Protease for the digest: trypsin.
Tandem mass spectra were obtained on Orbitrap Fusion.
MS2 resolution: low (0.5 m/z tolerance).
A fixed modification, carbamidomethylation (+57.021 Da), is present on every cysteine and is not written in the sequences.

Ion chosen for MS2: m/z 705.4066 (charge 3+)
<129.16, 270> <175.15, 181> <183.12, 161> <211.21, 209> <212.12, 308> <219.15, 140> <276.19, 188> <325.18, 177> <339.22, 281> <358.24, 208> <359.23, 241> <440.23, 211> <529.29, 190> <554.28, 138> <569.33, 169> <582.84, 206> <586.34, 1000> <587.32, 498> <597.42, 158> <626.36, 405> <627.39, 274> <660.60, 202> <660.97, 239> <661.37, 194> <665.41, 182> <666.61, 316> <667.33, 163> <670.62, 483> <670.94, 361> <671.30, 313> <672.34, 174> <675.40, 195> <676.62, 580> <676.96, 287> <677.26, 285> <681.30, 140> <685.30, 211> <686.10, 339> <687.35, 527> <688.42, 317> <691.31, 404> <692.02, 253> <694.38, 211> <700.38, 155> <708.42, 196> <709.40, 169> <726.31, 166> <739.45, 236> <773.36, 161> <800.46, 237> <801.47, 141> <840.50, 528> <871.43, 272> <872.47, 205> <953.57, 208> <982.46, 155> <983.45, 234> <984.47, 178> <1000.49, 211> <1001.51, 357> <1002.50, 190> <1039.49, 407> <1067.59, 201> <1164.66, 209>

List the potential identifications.
FKPLLTEATIEALTPIQTK - confident

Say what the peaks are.
y5: 586.34
y6: 687.35
y5 isotope: 587.32
b9: 1001.51
y8: 871.43
y3-NH3: 359.23
y7: 800.46
y9: 1000.49
y3-H2O: 358.24
b9 isotope: 1002.50
b2: 276.19
y5-NH3: 569.33
b6: 700.38
y7 isotope: 801.47

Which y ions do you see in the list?
y5, y6, y7, y8 and y9.

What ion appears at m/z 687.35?
m/z 687.35 is y6: the last 6 residues (TPIQTK), charge 1+.